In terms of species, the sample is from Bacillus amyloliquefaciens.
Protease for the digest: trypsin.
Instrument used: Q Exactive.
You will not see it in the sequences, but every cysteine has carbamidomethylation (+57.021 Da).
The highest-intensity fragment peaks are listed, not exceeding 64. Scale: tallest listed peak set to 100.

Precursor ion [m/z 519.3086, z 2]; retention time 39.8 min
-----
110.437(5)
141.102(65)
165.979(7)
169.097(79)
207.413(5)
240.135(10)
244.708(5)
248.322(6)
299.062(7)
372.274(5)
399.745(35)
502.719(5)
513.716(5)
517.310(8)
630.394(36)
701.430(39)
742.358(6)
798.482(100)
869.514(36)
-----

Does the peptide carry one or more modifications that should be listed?
No.

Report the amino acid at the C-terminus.
R = arginine.

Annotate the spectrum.
141.102 a2, 169.097 b2, 240.135 b3, 399.745 y7^2+, 517.310 y4, 630.394 y5, 701.430 y6, 798.482 y7, 869.514 y8

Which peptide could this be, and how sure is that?
APAPALTQIR
How sure: very high

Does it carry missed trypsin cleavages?
None were missed.